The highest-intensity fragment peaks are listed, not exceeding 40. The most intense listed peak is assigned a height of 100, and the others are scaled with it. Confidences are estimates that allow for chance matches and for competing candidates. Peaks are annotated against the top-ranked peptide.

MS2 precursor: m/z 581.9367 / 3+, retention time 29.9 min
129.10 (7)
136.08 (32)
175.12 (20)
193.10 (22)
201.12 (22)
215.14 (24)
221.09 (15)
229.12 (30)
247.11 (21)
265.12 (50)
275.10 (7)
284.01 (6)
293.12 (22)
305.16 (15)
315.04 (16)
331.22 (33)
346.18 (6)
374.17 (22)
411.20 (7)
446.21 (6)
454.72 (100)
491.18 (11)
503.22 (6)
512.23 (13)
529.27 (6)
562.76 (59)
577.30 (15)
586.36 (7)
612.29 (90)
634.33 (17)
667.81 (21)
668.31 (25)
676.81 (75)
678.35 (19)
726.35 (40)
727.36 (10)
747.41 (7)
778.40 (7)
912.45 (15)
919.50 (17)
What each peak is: 175.12 -> y1 +R, 331.22 -> y2 +R, 305.16 -> y4++ +YD, 411.20 -> y6++ +PD, 454.72 -> y7++ +S, 512.23 -> y8++ +D, 562.76 -> y9++ +T, 612.29 -> y10++ +V, 676.81 -> y11++ +E, 726.35 -> y12++ +V, 293.12 -> b2 +EY, 446.21 -> y7-NH3++, 667.81 -> y11-H2O++, 668.31 -> y11-NH3++, 275.10 -> b2-H2O, 374.17 -> b3-H2O, 503.22 -> b4-H2O, 265.12 -> a2, 201.12 -> internal VT, 229.12 -> internal VE, 491.18 -> internal PDYD, 136.08 -> Imm-Y
Ranking:
1. EYVEVTDSPDYDRR [0.99]
PTMs: none | Share of listed intensity explained: 75% | Species: Homo sapiens | Measured neutral mass: 1742.788 Da | Residues the ladder does not order: E1-Y2, P9-D10, Y11-D12

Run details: The analysed material came from Homo sapiens. Fragmentation | HCD.